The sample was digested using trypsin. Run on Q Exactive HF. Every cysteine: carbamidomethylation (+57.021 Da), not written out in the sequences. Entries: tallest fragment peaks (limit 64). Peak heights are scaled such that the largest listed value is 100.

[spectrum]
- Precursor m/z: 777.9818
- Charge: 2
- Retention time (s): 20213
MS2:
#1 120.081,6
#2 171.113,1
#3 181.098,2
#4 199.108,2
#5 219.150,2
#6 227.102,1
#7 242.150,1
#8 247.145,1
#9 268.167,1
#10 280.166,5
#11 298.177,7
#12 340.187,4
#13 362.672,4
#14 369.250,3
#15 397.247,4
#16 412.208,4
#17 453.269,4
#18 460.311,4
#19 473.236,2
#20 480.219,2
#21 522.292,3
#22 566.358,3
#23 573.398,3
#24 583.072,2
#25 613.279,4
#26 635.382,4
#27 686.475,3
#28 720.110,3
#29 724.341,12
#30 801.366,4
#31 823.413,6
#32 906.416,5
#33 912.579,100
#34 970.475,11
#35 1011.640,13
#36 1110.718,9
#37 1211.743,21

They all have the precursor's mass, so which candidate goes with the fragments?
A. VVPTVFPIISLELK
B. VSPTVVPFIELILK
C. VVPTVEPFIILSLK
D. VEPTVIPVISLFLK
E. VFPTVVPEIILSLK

VFPTVVPEIILSLK, labeled E. b and y ions with a match: 2 for A, 0 for B, 4 for C, 0 for D and 8 for E.

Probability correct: 99%
Fragment matches:
- 912.579: y8
- 1211.743: y11
- 1011.640: y9
- 1110.718: y10
- 298.177: int(PTV)
- 120.081: immonium F
- 280.166: int(PTV-18)
- 460.311: y4
- 453.269: int(PEII)
- 340.187: int(PEI)
- 397.247: int(PTVV)
- 686.475: y6
- 566.358: int(PEIIL)
- 573.398: y5
- 181.098: int(PT-18)
- 219.150: a2
- 199.108: int(PT)
- 227.102: int(PE)
- 171.113: int(PT-28)
- 247.145: b2